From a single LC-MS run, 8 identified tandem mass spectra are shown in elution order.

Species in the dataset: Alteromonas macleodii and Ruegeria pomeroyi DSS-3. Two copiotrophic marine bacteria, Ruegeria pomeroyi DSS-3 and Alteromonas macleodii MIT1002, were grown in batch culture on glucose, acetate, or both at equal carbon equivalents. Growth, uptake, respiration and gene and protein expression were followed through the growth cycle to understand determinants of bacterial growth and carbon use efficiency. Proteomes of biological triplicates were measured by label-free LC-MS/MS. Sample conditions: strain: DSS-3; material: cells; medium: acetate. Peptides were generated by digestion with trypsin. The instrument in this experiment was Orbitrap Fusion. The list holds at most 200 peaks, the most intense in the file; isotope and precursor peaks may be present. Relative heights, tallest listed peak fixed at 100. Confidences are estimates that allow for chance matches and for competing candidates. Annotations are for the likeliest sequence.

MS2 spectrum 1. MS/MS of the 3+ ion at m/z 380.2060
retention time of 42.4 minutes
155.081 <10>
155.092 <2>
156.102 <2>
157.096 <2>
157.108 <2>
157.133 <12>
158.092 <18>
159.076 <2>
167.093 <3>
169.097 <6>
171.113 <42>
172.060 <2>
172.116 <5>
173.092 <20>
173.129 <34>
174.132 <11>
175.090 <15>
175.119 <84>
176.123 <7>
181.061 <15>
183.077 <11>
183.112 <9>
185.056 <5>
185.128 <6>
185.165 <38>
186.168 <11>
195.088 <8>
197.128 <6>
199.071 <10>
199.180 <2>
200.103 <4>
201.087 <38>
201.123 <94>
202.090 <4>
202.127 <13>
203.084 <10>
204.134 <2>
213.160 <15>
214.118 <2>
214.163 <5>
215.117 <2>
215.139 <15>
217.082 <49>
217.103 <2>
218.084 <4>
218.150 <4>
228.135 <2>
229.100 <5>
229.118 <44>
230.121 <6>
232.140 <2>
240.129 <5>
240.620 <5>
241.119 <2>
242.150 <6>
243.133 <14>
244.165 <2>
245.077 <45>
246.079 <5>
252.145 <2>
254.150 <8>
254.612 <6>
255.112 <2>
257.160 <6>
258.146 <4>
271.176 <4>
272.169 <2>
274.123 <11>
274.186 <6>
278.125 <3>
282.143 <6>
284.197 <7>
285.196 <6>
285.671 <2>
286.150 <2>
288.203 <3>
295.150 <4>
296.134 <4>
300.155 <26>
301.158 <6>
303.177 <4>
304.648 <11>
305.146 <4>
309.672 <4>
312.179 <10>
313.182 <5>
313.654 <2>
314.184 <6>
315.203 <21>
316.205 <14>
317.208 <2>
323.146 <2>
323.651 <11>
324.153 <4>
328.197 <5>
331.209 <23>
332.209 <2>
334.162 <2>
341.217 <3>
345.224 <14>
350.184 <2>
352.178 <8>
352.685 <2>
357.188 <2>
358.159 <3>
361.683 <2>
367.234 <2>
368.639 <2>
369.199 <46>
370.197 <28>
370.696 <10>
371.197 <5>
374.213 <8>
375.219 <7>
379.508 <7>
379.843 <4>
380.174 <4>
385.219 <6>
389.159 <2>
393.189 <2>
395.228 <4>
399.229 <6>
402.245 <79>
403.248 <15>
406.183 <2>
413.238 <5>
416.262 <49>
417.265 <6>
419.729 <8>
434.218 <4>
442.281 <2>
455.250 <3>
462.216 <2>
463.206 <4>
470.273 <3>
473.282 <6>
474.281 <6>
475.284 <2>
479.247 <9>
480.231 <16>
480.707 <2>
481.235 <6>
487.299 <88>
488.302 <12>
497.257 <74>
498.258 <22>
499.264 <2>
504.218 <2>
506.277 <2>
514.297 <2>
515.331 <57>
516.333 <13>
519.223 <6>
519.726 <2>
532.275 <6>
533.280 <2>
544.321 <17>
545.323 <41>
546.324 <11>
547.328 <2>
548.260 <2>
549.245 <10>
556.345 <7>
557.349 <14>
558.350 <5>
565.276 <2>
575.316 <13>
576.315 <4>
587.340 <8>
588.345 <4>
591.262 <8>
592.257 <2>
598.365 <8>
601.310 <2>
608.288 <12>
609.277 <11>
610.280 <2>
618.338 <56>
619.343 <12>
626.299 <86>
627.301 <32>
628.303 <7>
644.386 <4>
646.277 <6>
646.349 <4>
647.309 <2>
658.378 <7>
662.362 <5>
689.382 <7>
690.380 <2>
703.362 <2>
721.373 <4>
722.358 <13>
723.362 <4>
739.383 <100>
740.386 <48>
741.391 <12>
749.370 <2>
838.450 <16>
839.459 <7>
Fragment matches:
y1 +R	175.12
y2 +H	312.18
y3 +G	369.20
y4 +Q	497.26
y5 +E	626.30
y5^2	313.65
y6 +L	739.38
y6^2	370.20
y7 +V	838.45
y7^2	419.73
y8^2 +A	455.25
b2 +VE	229.12
b3 +A	300.16
y1-H2O	157.11
y1-NH3	158.09
y2-NH3	295.15
y4-H2O	479.25
y4-NH3	480.23
y4-NH3^2	240.62
y5-H2O	608.29
y5-NH3	609.28
y5-H2O^2	304.65
y6-H2O	721.37
y6-NH3	722.36
y6-NH3^2	361.68
b3-H2O	282.14
a2	201.12
int. AVL	284.20
int. QGH	323.15
int. EAVL	413.24
y1 isotope	176.12
a2 isotope	202.13
b2 isotope	230.12
y4-NH3^2 isotope	241.12
b3 isotope	301.16
y5-H2O^2 isotope	305.15
y2 isotope	313.18
y6^2 isotope	370.70
y6^2 2nd isotope	371.20
y4-NH3 isotope	481.24
y4 isotope	498.26
y4 2nd isotope	499.26
y5-NH3 isotope	610.28
y5 isotope	627.30
y5 2nd isotope	628.30
y6-NH3 isotope	723.36
y6 isotope	740.39
y6 2nd isotope	741.39
y7 isotope	839.46
Proposed sequence: VEAVLEQGHR isolated at M+1
Assignment confidence: 0.99

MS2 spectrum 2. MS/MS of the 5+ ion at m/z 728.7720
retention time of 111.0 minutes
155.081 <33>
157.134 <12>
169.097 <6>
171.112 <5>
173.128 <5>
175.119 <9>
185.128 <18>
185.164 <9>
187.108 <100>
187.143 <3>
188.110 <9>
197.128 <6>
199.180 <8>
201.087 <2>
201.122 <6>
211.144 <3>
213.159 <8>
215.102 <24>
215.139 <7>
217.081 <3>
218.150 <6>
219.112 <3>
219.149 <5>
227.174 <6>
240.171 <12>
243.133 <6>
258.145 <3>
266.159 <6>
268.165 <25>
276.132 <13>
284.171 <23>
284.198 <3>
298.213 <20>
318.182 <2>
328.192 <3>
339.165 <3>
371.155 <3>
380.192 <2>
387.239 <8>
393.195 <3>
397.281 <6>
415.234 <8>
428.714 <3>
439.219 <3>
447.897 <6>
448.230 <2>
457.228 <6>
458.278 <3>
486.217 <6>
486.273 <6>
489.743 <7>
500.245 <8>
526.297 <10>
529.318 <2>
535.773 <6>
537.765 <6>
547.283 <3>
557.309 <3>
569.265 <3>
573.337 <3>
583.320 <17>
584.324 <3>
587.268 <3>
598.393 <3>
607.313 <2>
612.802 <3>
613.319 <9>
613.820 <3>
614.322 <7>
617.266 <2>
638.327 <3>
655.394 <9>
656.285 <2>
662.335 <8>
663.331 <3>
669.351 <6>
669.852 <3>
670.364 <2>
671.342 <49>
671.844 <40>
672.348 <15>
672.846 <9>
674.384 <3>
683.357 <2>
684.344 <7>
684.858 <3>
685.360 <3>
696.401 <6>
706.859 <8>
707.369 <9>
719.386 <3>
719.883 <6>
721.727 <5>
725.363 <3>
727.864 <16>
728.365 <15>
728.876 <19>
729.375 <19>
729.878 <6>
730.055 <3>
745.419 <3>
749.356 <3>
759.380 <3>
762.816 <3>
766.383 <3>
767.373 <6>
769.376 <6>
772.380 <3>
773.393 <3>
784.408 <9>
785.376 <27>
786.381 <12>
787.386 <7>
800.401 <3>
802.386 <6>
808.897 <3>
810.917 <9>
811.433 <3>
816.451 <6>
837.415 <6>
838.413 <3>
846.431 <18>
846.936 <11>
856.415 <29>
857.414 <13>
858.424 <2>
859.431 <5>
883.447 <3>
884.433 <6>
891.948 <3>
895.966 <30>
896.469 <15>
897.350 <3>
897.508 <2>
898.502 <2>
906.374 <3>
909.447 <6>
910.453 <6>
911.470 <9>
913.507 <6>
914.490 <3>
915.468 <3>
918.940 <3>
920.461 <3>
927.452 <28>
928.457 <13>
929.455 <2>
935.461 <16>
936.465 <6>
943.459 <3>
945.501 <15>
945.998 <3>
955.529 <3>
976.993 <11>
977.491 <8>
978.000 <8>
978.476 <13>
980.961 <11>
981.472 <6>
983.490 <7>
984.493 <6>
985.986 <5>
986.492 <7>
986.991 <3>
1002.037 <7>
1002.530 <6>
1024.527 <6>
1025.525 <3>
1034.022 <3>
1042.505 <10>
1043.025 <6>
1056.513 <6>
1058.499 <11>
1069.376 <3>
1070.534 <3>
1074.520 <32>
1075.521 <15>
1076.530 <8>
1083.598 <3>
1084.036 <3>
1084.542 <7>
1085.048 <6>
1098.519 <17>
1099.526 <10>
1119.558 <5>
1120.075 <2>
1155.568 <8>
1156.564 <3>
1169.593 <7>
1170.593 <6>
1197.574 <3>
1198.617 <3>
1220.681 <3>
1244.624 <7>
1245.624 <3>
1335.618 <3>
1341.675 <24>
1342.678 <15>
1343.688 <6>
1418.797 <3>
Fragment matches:
y2 +HK	284.17
y4 +TD	500.25
y7 +GDL	785.38
y7^2	393.20
y8 +A	856.42
y8^2	428.71
y9 +A	927.45
y10 +F	1074.52
y10^2	537.77
y12 +GI	1244.62
y13 +P	1341.68
y13^2	671.34
y13^3	447.90
b2 +DV	215.10
b4 +LE	457.23
b6 +LH	707.37
b9 +NGG	935.46
b10 +Y	1098.52
y2-H2O	266.16
y7-H2O	767.37
y9-H2O	909.45
y10-H2O	1056.51
y11-H2O	1169.59
y13-H2O^2	662.34
b4-H2O	439.22
b21-H2O^2	1084.04
a2	187.11
int. PG	155.08
int. GI	171.11
int. SI-CO	173.13
int. VL-CO	185.16
int. LT-CO	187.14
int. LT-H2O	197.13
int. SI	201.12
int. IP	211.14
int. VL	213.16
int. LT	215.14
int. TD	217.08
int. FA	219.11
int. LE	243.13
int. IPG	268.17
int. GIF	318.18
int. ELH	380.19
int. PGIF	415.23
int. PGTTE	486.22
int. PGIFA	486.27
int. PGIFAA	557.31
int. PGTTET	587.27
a2 isotope	188.11
y13^3 isotope	448.23
y13^2 isotope	671.84
y13^2 2nd isotope	672.35
y13^2 3rd isotope	672.85
y7 isotope	786.38
y7 2nd isotope	787.39
y8 isotope	857.41
y8 2nd isotope	858.42
y9-H2O isotope	910.45
y9 isotope	928.46
y9 2nd isotope	929.46
b9 isotope	936.47
y10 isotope	1075.52
y10 2nd isotope	1076.53
b21-H2O^2 isotope	1084.54
b21-H2O^2 2nd isotope	1085.05
b10 isotope	1099.53
y11-H2O isotope	1170.59
y12 isotope	1245.62
y13 isotope	1342.68
y13 2nd isotope	1343.69
Proposed sequence: DVLELHNGGYVSVKPGTTETSIPGIFAAGDLTDHK isolated at M+1
Assignment confidence: 0.90

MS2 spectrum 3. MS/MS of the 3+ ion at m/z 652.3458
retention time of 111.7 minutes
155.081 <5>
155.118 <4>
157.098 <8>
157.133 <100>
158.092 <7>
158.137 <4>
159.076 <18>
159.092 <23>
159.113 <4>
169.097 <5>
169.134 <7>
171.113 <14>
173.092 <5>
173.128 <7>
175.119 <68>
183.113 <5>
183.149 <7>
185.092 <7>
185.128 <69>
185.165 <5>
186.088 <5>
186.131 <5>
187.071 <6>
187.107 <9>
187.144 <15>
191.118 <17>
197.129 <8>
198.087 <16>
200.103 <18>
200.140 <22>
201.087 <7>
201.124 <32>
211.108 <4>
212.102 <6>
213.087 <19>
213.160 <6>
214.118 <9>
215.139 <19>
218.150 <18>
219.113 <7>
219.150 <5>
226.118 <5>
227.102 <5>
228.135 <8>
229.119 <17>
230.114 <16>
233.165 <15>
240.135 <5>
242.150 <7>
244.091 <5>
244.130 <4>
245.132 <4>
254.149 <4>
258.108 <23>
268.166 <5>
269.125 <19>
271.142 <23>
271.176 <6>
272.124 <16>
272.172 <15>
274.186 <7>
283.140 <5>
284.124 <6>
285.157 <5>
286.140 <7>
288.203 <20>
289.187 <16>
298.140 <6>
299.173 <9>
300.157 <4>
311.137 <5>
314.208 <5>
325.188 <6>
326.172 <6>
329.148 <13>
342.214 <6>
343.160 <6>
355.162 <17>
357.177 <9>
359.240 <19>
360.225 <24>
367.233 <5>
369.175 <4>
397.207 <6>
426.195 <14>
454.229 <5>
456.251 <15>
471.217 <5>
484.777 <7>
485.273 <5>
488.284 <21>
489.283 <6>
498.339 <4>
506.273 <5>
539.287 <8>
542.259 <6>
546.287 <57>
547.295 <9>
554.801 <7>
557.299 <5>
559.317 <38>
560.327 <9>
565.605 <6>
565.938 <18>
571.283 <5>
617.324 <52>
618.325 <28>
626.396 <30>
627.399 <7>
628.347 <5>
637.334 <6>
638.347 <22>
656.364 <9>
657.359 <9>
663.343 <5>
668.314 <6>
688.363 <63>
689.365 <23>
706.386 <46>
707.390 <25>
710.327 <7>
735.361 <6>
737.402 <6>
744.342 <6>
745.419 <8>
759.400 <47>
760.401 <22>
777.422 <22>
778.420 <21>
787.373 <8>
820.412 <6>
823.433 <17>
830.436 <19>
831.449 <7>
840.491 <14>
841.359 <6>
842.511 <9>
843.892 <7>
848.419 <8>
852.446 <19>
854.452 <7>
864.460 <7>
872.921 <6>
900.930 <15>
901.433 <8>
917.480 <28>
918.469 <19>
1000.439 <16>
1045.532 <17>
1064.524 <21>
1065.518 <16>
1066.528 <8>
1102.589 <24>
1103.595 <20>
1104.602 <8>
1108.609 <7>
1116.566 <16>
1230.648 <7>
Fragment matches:
y1 +R	175.12
y2 +L	288.20
y3 +A	359.24
y4 +E	488.28
y5 +A	559.32
y6 +F	706.39
y7 +A	777.42
y10 +PDL	1102.59
y12 +GA	1230.65
b2 +LA	185.13
b9	852.45
b11 +PD	1064.52
y1-NH3	158.09
y2-NH3	271.18
y3-NH3	342.21
a2	157.13
int. GAP	226.12
int. AEA	272.12
int. APD	284.12
int. DLA	300.16
int. PDL	326.17
int. APDL	397.21
a2 isotope	158.14
b2 isotope	186.13
y6 isotope	707.39
y7 isotope	778.42
y10 isotope	1103.60
y10 2nd isotope	1104.60
Proposed sequence: LAMITGHGAPDLAFAEALR isolated at M+1
Assignment confidence: 0.99

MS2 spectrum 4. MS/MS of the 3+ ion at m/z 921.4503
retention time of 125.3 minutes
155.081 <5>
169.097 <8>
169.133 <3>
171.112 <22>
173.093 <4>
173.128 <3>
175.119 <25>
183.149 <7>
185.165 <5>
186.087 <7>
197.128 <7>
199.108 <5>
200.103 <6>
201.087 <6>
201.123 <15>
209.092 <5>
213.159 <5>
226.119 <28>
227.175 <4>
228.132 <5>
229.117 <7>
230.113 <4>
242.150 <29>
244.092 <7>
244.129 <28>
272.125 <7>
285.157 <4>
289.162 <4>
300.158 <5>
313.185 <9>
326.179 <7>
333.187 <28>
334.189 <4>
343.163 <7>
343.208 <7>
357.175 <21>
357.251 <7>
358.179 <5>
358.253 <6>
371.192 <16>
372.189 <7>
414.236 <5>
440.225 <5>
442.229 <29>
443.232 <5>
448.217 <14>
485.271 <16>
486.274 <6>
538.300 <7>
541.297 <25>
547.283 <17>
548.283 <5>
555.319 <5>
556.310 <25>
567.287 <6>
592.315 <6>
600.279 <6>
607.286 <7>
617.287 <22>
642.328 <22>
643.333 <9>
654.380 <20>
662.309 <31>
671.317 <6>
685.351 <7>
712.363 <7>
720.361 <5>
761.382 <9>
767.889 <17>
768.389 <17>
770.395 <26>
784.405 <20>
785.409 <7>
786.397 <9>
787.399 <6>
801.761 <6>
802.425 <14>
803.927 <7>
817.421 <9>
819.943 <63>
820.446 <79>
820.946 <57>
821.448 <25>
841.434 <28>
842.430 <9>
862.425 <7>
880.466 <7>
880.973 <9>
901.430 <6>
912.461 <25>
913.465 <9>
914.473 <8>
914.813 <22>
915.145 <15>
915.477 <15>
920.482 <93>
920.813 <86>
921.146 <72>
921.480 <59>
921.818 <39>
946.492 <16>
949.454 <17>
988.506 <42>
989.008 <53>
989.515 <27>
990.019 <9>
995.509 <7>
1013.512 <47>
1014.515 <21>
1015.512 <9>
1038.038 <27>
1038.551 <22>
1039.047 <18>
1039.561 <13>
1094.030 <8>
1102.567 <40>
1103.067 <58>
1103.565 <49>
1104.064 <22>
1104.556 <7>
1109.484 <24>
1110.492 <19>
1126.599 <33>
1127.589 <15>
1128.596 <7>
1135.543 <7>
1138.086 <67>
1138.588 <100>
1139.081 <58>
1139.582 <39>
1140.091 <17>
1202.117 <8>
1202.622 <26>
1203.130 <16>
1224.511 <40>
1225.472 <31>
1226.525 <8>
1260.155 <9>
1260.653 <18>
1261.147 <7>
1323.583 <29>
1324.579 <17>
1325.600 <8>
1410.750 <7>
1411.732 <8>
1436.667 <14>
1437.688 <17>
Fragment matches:
y1 +R	175.12
y3 +SA	333.19
y4 +D	448.22
y5 +V	547.28
y6 +D	662.31
y7 +V	761.38
y8 +T	862.43
y9 +S	949.45
y10 +C[Carbamidomethyl]	1109.48
y11 +D	1224.51
y12 +V	1323.58
y13 +L	1436.67
b2 +AV	171.11
b3 +A	242.15
b4 +A	313.19
b5 +E	442.23
b6 +V	541.30
b7 +I	654.38
y7-H2O^2	372.19
a5	414.24
int. AGA	200.10
int. TAG	230.11
int. AAE	272.13
int. VAAE	371.19
y3 isotope	334.19
b5 isotope	443.23
y5 isotope	548.28
y10 isotope	1110.49
y12 isotope	1324.58
Proposed sequence: AVAAEVIPAMTAGAALVDC[Carbamidomethyl]STVDVDSAR isolated at M+2
Assignment confidence: 0.90

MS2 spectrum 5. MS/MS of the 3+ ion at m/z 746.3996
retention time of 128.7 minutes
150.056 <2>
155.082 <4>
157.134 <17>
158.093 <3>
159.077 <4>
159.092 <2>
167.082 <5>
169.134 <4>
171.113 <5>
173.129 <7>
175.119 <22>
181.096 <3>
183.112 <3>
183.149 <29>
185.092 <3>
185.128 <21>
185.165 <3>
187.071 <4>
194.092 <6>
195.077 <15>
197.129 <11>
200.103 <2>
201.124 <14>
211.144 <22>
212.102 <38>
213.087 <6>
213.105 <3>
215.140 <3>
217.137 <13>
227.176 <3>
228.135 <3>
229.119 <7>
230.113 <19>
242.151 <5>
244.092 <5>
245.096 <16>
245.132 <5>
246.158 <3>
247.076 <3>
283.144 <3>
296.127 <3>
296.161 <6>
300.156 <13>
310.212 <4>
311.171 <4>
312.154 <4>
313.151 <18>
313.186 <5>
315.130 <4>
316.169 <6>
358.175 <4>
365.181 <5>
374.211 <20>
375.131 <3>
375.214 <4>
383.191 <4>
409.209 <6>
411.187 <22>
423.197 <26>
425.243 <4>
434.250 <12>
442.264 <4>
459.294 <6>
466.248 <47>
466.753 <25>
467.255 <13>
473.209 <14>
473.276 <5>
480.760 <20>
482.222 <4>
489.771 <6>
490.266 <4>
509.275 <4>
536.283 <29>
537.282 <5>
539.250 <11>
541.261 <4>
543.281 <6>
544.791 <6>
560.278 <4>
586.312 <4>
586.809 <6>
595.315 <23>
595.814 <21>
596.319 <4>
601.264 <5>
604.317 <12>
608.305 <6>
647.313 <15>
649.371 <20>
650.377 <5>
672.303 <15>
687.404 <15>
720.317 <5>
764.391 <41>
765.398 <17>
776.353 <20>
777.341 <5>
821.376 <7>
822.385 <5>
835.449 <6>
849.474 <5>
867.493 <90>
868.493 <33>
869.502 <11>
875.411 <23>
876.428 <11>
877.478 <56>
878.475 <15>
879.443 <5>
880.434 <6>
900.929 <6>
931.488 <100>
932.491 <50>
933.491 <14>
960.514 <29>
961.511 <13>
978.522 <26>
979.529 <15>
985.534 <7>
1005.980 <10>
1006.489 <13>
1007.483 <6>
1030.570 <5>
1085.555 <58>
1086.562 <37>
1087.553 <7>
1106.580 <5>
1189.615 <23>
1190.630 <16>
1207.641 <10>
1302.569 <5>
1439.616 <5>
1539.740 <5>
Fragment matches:
y4	459.29
y6 +LD	687.40
y8 +PM[Oxidation]	931.49
y8^2	466.25
y9 +V	1030.57
b4	423.20
b4^2	212.10
b5 +I	536.28
b6 +L	649.37
b7 +D	764.39
b8 +L	877.48
b9 +T	978.52
b9^2	489.77
b10 +Q	1106.58
b11 +T	1207.64
b11^2	604.32
y4-NH3	442.26
y7-NH3^2	409.21
y8-CH4SO	867.49
y8-CH4SO^2	434.25
b9-H2O	960.51
b9-H2O^2	480.76
b10-H2O^2	544.79
b11-H2O	1189.62
b11-H2O^2	595.32
int. AL-CO	157.13
int. VP-CO	169.13
int. GI	171.11
int. TV-CO	173.13
int. TV-H2O	183.11
int. AL	185.13
int. VP	197.13
int. QA	200.10
int. TV	201.12
int. LT	215.14
int. IL	227.18
int. LD	229.12
int. TQ	230.11
int. DQ	244.09
int. PM[Oxidation]	245.10
int. QAL	313.19
int. DQA	315.13
int. PM[Oxidation]LD	473.21
int. PM[Oxidation]LDQ	601.26
int. PM[Oxidation]LDQA	672.30
y8^2 isotope	466.75
y8^2 2nd isotope	467.26
b5 isotope	537.28
b11-H2O^2 isotope	595.81
b11-H2O^2 2nd isotope	596.32
b6 isotope	650.38
b7 isotope	765.40
y8-CH4SO isotope	868.49
y8-CH4SO 2nd isotope	869.50
b8 isotope	878.48
y8 isotope	932.49
y8 2nd isotope	933.49
b9-H2O isotope	961.51
b9 isotope	979.53
Proposed sequence: N[Deamidated]GIHILDLTQTVPM[Oxidation]LDQALK
Assignment confidence: 0.95

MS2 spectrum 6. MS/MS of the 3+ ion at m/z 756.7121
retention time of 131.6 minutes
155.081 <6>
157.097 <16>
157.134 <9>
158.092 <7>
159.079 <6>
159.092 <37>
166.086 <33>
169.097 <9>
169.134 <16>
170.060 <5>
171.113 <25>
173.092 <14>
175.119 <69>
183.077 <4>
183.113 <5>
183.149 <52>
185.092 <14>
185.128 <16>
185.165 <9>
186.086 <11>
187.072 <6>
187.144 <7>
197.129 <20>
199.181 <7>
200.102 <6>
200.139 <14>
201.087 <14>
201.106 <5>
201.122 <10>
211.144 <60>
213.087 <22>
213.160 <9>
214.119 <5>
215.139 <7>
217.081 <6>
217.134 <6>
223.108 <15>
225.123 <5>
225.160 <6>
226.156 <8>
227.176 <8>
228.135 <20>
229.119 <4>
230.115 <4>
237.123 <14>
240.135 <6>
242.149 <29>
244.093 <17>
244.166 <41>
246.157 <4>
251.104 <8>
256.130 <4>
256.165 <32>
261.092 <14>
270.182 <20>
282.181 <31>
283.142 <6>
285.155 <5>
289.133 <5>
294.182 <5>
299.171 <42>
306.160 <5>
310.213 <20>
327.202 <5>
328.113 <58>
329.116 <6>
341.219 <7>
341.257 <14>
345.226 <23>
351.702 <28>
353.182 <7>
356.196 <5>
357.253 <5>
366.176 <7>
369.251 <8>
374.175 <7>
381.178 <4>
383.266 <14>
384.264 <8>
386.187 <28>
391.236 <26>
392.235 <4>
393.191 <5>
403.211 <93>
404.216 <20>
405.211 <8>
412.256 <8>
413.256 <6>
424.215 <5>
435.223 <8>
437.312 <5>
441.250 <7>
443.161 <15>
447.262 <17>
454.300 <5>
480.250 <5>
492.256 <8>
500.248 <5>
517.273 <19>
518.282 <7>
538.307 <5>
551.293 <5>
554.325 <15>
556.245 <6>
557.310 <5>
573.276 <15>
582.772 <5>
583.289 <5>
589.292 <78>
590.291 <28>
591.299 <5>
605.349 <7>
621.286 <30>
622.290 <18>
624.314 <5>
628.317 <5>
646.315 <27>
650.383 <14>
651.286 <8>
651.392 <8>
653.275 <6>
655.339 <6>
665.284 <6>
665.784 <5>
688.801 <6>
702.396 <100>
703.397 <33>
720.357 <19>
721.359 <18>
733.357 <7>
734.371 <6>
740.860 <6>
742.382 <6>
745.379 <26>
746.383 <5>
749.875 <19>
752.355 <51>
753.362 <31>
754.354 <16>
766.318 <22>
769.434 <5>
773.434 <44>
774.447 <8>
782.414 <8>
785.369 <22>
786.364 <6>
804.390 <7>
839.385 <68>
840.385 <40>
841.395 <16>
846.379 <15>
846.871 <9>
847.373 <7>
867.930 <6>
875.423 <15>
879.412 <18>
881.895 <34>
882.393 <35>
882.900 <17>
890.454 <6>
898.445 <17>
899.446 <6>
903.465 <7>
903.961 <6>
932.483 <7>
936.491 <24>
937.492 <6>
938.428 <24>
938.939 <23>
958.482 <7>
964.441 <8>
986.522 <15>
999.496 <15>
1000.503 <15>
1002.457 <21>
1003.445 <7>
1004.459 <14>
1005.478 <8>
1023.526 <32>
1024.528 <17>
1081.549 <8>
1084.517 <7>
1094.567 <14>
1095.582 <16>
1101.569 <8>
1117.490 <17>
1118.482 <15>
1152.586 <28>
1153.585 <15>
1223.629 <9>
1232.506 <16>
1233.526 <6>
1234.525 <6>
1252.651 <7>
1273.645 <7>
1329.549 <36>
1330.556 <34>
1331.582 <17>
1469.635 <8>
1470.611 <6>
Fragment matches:
y1 +R	175.12
y2 +M	306.16
y3 +P	403.21
y4 +W	589.29
y5 +Y	752.36
y6 +S	839.39
y7 +Y	1002.46
y8 +D	1117.49
y9 +D	1232.51
y10 +P	1329.55
y10^2	665.28
y19^2	1084.52
b2 +VG	157.10
b3 +V	256.17
b4 +L	369.25
y1-NH3	158.09
y2-NH3	289.13
y3-NH3	386.19
y12-NH3	1470.61
b7-NH3	650.38
a4	341.26
int. GTP	256.13
int. GVL	270.18
int. NLG	285.16
int. LAN	299.17
int. PDD	328.11
int. ANLG	356.20
int. GVLL	383.27
int. LLAN	412.26
imm(W)	159.09
int. PDD isotope	329.12
y3 isotope	404.22
y4 isotope	590.29
y4 2nd isotope	591.30
b7-NH3 isotope	651.39
y10^2 isotope	665.78
y5 isotope	753.36
y6 isotope	840.39
y6 2nd isotope	841.40
y10 isotope	1330.56
Proposed sequence: VGVLLANLGTPDDYSYWPMR isolated at M+1
Assignment confidence: 0.98

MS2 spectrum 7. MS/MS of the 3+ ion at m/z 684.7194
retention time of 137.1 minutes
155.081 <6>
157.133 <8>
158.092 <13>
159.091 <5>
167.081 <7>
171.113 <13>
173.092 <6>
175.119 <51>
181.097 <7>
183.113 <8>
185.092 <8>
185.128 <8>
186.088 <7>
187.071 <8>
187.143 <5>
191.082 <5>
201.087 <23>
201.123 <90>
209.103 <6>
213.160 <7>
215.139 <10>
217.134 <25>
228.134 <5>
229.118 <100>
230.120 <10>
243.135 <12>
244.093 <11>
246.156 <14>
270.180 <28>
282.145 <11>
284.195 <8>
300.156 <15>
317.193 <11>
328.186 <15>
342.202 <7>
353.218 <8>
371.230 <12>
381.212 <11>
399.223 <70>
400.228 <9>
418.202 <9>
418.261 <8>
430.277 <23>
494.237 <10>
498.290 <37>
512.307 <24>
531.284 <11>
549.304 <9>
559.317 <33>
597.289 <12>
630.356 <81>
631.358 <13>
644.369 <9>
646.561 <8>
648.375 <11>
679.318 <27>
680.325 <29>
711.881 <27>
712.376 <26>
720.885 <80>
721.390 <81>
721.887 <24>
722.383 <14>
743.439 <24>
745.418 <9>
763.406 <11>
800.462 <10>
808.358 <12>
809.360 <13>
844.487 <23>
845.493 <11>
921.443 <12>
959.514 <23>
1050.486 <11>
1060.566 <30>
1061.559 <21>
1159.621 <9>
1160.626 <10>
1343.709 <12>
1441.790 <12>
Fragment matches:
y1 +R	175.12
y2 +A	246.16
y3 +A	317.19
y4 +L	430.28
y5 +E	559.32
y6 +A	630.36
y7 +L	743.44
y8 +T	844.49
y9 +D	959.51
y10 +T	1060.57
y11 +V	1159.62
y13 +PS	1343.71
y14^2 +P	720.89
b2 +VE	229.12
b3 +V	328.19
b4 +A	399.22
b5 +V	498.29
y1-NH3	158.09
y14-H2O^2	711.88
b4-H2O	381.21
a2	201.12
a4	371.23
int. LA-CO	157.13
int. PS-H2O	167.08
int. VA	171.11
int. AE-CO	173.09
int. PS	185.09
int. LA	185.13
int. TL-CO	187.14
int. AE	201.09
int. VI	213.16
int. TL	215.14
int. EL	243.14
int. VAV	270.18
int. PPS	282.15
int. AVI	284.20
int. EVA	300.16
int. PPSVTD	597.29
b2 isotope	230.12
b4 isotope	400.23
y6 isotope	631.36
y14-H2O^2 isotope	712.38
y14^2 isotope	721.39
y14^2 2nd isotope	721.89
y14^2 3rd isotope	722.38
y8 isotope	845.49
y11 isotope	1160.63
Proposed sequence: VEVAVIPPSVTDTLAELAAR isolated at M+1
Assignment confidence: 0.99

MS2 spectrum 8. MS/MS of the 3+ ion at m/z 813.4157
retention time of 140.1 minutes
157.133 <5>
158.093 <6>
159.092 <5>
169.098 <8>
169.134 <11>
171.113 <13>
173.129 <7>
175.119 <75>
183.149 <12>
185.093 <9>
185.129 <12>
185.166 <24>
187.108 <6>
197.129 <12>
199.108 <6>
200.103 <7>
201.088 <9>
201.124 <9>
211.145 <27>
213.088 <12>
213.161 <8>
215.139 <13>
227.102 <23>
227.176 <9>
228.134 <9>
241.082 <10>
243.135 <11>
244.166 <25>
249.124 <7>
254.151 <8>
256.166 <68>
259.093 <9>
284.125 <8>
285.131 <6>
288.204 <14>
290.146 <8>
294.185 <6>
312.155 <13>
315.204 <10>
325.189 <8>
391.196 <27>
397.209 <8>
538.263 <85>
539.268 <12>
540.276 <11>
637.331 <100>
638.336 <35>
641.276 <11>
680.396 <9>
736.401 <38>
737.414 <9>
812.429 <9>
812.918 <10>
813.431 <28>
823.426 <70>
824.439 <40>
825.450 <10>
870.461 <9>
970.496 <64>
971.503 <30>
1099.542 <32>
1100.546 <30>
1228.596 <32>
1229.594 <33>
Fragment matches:
y1 +R	175.12
y2 +D	290.15
y3 +T	391.20
y4 +F	538.26
y5 +V	637.33
y6 +V	736.40
y7 +S	823.43
y8 +F	970.50
y9 +E	1099.54
y10 +E	1228.60
b3 +AAL	256.17
y1-NH3	158.09
b7-H2O	680.40
int. AL-CO	157.13
int. SV-H2O	169.10
int. GL	171.11
int. TV-CO	173.13
int. DP-CO	185.09
int. AL	185.13
int. SV	187.11
int. PE-CO	199.11
int. TV	201.12
int. DP	213.09
int. LE-CO	215.14
int. PE	227.10
int. LL	227.18
int. EE-H2O	241.08
int. LE	243.14
int. FT	249.12
int. EE	259.09
int. PEG	284.13
int. VDP	312.16
int. PEGL	397.21
y4 isotope	539.27
y5 isotope	638.34
y8 isotope	971.50
y9 isotope	1100.55
y10 isotope	1229.59
Proposed sequence: AALLETVDPEGLEEFSVVFTDR isolated at M+1
Assignment confidence: 0.90